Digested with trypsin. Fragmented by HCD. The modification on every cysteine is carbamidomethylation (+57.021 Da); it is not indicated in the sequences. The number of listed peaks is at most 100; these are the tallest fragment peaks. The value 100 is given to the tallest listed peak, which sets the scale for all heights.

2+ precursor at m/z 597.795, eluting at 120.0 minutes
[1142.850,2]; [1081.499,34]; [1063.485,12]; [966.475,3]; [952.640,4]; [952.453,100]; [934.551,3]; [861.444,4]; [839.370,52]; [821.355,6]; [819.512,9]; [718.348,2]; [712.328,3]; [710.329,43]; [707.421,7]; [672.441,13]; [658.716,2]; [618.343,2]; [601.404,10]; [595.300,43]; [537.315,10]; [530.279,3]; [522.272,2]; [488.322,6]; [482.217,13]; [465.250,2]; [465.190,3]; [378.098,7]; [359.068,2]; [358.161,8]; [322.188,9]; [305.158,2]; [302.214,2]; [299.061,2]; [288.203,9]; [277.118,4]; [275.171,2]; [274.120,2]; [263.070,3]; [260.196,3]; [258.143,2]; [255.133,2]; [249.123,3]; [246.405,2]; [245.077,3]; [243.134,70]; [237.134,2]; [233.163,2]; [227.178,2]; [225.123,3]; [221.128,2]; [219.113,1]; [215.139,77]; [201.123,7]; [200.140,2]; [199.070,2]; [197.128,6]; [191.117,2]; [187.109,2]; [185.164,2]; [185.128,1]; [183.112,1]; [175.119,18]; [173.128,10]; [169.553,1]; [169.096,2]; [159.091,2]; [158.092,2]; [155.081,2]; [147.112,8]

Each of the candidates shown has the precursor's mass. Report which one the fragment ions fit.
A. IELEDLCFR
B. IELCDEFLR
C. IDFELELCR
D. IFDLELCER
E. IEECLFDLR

It's A: IELEDLCFR.

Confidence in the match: 0.99
Annotated peaks: 952.453 is y(7), 215.139 is a(2), 243.134 is b(2), 839.370 is y(6), 710.329 is y(5), 595.300 is y(4), 1081.499 is y(8), 175.119 is y(1), 482.217 is y(3), 1063.485 is y(8)-H2O, 322.188 is y(2), 358.161 is int LED, 821.355 is y(6)-H2O, 465.190 is y(3)-NH3, 225.123 is b(2)-H2O, 245.077 is int ED, 305.158 is y(2)-NH3, 158.092 is y(1)-NH3, 274.120 is int LC